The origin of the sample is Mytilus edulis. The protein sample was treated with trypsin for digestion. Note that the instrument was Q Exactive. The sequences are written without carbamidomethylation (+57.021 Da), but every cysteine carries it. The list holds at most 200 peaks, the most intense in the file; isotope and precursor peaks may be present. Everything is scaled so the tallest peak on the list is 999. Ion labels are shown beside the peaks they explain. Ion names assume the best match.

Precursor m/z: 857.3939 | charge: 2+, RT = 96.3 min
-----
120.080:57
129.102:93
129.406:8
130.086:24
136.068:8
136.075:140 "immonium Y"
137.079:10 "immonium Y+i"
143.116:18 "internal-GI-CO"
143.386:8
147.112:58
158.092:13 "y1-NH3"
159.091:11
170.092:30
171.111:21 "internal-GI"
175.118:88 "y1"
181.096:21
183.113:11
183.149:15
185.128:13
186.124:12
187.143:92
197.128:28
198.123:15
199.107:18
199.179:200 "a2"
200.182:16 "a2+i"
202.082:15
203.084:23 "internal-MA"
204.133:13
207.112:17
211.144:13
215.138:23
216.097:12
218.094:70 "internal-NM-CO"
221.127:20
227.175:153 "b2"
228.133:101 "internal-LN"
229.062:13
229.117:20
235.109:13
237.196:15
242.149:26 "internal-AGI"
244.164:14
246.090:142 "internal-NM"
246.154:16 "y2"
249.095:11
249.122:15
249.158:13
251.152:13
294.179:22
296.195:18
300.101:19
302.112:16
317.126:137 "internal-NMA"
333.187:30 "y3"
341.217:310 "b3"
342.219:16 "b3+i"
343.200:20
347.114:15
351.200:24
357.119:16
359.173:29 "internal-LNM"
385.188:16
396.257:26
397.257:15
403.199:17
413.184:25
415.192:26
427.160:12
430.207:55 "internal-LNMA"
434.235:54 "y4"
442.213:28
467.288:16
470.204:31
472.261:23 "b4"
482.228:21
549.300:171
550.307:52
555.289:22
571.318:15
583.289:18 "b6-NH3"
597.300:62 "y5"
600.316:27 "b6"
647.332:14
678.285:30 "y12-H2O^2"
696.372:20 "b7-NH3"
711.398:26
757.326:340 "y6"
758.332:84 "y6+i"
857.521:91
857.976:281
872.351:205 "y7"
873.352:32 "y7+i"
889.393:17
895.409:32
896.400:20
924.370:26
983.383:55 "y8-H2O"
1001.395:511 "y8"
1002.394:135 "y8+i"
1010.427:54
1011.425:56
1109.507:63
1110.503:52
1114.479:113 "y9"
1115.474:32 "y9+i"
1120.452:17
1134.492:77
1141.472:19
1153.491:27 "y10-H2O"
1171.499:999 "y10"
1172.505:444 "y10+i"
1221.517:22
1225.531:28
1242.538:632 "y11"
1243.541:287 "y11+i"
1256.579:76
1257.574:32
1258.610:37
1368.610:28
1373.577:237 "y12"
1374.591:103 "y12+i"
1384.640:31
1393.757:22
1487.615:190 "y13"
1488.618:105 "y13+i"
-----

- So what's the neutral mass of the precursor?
  The neutral mass is 1712.773 Da, from (m/z − 1.00728) × 2.

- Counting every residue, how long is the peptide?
  15 amino acid residues.

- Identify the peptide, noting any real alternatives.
  LLNMAGIEDCYTSAR (confidence 90%)

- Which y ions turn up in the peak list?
  y1, y2, y3, y4, y5, y6, y7, y8, y9, y10, y11, y12 and y13.

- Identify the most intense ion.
  m/z 1171.499 is y10: the last 10 residues (GIEDCYTSAR), charge 1+.